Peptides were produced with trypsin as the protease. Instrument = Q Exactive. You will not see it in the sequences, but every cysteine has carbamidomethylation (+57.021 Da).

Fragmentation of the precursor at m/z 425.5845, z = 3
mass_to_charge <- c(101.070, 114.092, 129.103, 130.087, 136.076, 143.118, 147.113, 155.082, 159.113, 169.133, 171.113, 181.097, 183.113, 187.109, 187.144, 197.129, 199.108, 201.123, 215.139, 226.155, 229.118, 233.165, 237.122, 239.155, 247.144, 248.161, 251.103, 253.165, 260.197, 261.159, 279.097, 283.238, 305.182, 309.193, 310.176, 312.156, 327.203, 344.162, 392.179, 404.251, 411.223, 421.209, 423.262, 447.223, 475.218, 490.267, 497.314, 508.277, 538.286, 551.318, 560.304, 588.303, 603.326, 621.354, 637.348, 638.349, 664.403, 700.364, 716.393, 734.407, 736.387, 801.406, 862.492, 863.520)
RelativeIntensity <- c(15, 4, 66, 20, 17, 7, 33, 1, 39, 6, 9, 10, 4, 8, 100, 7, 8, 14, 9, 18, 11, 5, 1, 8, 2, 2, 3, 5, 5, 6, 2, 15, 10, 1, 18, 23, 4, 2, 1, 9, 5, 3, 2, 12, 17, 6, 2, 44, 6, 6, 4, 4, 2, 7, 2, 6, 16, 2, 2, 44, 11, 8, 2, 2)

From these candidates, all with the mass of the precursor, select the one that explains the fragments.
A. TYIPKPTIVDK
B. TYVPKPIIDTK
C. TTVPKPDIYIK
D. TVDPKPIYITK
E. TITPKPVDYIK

The answer is E. Matched b and y ions by option: 1 for A, 2 for B, 4 for C, 4 for D and 9 for E.

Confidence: very strong, 99%
Fragment annotation: 129.103 -> y1-H2O; 130.087 -> y1-NH3; 136.076 -> Imm-Y; 147.113 -> y1; 171.113 -> internal-TP-CO; 181.097 -> internal-TP-H2O; 187.144 -> a2; 197.129 -> b2-H2O; 199.108 -> internal-TP; 215.139 -> b2; 226.155 -> internal-PK; 251.103 -> internal-DY-CO; 260.197 -> y2; 279.097 -> internal-DY; 309.193 -> internal-TPK-H2O; 310.176 -> y5-H2O^2; 312.156 -> internal-PVD; 327.203 -> internal-TPK; 392.179 -> internal-DYI; 423.262 -> y3; 475.218 -> internal-PVDY; 508.277 -> b9^2; 538.286 -> y4; 588.303 -> internal-PVDYI; 621.354 -> b6-NH3; 637.348 -> y5; 700.364 -> internal-PKPVDY; 716.393 -> y6-H2O; 734.407 -> y6; 862.492 -> y7
Probably mixed in: SVLFVGTK (2+, m/z 425.76): 187.109 -> b2; 248.161 -> y2; 305.182 -> y3; 404.251 -> y4; 551.318 -> y5; 664.403 -> y6